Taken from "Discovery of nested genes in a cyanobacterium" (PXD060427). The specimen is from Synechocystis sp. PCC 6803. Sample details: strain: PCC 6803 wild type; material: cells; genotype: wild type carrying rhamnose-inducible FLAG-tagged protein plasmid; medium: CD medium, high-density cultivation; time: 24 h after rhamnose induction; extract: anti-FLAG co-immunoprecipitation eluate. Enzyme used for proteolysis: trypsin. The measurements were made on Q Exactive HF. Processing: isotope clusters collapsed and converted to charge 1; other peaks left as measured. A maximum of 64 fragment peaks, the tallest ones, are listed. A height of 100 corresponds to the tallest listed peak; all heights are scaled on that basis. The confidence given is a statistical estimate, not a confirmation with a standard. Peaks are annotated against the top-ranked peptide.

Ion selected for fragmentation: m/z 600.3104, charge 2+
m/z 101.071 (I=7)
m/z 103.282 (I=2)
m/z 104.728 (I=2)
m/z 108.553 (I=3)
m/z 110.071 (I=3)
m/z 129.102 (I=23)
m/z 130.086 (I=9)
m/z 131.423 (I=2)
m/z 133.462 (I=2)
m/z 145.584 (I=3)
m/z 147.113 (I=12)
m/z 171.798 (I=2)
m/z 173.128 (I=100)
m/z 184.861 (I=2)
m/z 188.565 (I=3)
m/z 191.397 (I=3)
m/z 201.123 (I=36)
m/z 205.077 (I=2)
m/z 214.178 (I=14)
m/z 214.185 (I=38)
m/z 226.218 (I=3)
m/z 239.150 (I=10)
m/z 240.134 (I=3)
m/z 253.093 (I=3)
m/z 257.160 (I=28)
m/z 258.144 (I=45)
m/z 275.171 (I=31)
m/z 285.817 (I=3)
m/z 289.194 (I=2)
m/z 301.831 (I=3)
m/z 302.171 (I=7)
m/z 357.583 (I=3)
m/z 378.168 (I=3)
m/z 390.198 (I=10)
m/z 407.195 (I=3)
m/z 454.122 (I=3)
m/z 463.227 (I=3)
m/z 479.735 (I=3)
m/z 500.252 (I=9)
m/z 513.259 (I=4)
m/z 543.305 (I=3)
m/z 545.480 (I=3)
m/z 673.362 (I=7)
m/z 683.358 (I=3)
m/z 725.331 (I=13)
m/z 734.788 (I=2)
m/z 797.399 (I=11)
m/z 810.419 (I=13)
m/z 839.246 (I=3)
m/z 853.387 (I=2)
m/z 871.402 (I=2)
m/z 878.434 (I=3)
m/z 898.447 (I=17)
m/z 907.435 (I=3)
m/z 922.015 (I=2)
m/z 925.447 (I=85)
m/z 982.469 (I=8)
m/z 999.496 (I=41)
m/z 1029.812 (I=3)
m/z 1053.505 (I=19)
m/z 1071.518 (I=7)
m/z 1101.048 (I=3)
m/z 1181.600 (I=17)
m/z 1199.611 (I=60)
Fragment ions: 147.113 (y(1)); 275.171 (y(2)); 390.198 (y(3)); 683.358 (y(5)); 797.399 (y(6)); 898.447 (y(7)); 999.496 (y(8)); 500.252 (y(8)^2+); 201.123 (b(2)); 302.171 (b(3)); 673.362 (b(6)); 810.419 (b(7)); 925.447 (b(8)); 463.227 (b(8)^2+); 1053.505 (b(9)); 129.102 (y(1)-H2O); 130.086 (y(1)-NH3); 257.160 (y(2)-H2O); 258.144 (y(2)-NH3); 982.469 (y(8)-NH3); 907.435 (b(8)-H2O); 173.128 (a(2)); 1199.611 (precursor); 253.093 (int. HD); 101.071 (immonium Q); 110.071 (immonium H)
Plausible peptides:
1. SLTTNRHDQK	near certain
Modified residues: none; Calculated monoisotopic mass: 1198.6054 Da; Precursor error: +0.7 ppm; Species: Synechocystis sp.; Measured neutral mass: 1198.606 Da; Residues the ladder does not order: S1-L2